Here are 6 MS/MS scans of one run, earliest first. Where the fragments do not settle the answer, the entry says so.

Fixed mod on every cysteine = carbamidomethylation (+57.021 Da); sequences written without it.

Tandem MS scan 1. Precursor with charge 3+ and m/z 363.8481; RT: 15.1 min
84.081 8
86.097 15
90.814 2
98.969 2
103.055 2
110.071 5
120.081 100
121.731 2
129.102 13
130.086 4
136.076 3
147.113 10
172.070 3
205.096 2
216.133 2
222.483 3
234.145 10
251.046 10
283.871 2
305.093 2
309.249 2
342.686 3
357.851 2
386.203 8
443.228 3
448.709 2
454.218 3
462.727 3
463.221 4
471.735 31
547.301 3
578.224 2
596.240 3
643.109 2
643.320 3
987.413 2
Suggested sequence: FGNSHEALSK
Chance of being right: 98%
Matched peaks:
* 84.08 = K-NH3 immonium
* 86.10 = L/I immonium
* 110.07 = H immonium
* 120.08 = F immonium
* 129.10 = y1-H2O
* 130.09 = y1-NH3
* 147.11 = y1
* 172.07 = int(GN)
* 205.10 = b2
* 216.13 = y2-H2O
* 234.15 = y2
* 342.69 = y6++
* 386.20 = y7++
* 443.23 = y8++
* 462.73 = y9-H2O++
* 463.22 = y9-NH3++
* 471.74 = y9++

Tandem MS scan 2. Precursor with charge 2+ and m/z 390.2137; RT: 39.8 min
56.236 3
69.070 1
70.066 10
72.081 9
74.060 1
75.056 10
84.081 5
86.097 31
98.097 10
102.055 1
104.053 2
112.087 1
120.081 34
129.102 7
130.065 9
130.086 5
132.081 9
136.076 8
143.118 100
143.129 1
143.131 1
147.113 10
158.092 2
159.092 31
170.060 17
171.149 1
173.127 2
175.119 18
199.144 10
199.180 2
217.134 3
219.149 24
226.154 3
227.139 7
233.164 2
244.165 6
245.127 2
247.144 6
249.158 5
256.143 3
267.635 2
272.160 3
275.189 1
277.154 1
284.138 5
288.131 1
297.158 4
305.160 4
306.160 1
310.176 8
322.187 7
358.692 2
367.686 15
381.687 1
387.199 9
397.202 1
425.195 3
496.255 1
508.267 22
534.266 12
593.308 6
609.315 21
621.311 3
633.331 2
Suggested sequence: unknown

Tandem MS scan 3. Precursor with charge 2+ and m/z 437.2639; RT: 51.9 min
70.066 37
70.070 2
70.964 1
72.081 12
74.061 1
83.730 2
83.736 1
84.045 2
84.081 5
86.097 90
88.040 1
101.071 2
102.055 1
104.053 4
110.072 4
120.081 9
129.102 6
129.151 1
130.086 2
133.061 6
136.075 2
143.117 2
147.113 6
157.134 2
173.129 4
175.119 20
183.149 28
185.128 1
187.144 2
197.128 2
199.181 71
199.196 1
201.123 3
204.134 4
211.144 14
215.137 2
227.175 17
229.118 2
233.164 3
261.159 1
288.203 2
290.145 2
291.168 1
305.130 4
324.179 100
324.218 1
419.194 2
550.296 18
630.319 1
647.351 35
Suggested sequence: LIPLFDR
Chance of being right: 30%
Matched peaks:
* 70.07 = P immonium
* 86.10 = L/I immonium
* 88.04 = D immonium
* 120.08 = F immonium
* 175.12 = y1
* 183.15 = int(IP-CO)
* 199.18 = a2
* 211.14 = int(IP)
* 227.18 = b2
* 233.16 = int(LF-CO)
* 261.16 = int(LF)
* 290.15 = y2
* 324.18 = y5++
* 550.30 = y4
* 630.32 = y5-NH3
* 647.35 = y5

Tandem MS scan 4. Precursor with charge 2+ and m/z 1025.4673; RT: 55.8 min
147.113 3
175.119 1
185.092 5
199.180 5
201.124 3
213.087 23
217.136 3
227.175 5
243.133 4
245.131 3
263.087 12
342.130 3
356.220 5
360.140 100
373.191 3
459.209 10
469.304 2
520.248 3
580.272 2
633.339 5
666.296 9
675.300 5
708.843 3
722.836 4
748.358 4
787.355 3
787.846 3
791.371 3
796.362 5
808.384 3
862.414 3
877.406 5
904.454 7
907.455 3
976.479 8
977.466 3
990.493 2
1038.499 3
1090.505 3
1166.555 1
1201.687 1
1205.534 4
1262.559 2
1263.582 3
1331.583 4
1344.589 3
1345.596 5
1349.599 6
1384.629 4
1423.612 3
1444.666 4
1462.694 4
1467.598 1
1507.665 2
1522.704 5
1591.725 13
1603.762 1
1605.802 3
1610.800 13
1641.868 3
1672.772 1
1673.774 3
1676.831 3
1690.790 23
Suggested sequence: APHDVIDEVNDGSIEVPDE
Chance of being right: 99%
Matched peaks:
* 185.09 = int(PD-CO)
* 201.12 = int(SI)
* 213.09 = int(PD)
* 243.13 = int(IE)
* 263.09 = y2
* 342.13 = y3-H2O
* 360.14 = y3
* 459.21 = y4
* 520.25 = b5
* 633.34 = b6
* 666.30 = b13-H2O++
* 675.30 = b13++
* 722.84 = b14-H2O++
* 748.36 = b7
* 787.36 = b15-H2O++
* 787.85 = b15-NH3++
* 796.36 = b15++
* 877.41 = b8
* 976.48 = b9
* 1090.51 = b10
* 1205.53 = b11
* 1262.56 = b12
* 1331.58 = b13-H2O
* 1349.60 = b13
* 1444.67 = b14-H2O
* 1462.69 = b14
* 1591.73 = b15
* 1672.77 = b16-H2O
* 1673.77 = b16-NH3
* 1690.79 = b16

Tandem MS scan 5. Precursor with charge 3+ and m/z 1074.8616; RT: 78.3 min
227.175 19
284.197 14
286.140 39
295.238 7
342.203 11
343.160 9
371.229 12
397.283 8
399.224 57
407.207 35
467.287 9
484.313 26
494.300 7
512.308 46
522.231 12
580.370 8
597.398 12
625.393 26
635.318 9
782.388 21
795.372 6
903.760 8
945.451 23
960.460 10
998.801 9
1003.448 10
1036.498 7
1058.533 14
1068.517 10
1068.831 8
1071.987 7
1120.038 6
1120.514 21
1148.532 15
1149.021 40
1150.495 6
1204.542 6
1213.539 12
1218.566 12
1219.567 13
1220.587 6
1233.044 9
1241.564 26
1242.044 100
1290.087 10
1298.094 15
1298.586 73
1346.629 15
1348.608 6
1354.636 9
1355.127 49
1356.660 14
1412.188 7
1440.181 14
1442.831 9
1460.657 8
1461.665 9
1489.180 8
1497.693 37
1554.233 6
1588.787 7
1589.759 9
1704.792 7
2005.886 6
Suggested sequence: unidentified
A peptide near this m/z would explain some peaks: ILDGLLLGEGPHWDDKNQCLYFLDMTR/3 at m/z 1073.86, with b2 227.18, b3 342.20, b4 399.22, y3 407.21, b5 512.31, y4 522.23, b6 625.39, y5 635.32, y6 782.39, y7 945.45, y8 1058.53, y9 1218.57, y10 1346.63, y11 1460.66

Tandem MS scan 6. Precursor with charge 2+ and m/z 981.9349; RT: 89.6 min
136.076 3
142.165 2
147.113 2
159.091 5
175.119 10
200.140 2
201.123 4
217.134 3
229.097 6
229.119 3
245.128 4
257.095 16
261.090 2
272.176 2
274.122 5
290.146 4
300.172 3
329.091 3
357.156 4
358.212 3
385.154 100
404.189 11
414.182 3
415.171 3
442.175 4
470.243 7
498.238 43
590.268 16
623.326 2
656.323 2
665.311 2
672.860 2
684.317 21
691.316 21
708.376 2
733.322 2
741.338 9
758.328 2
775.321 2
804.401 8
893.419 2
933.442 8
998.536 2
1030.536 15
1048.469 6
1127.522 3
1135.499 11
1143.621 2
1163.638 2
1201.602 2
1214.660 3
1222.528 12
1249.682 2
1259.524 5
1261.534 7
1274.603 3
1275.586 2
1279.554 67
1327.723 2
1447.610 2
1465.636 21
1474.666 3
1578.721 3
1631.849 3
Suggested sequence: unidentified

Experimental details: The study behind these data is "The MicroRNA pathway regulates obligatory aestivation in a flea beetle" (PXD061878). The sample originates from Psylliodes chrysocephalus. Protease used: trypsin. The spectra come from Q Exactive, and fragmentation was by HCD.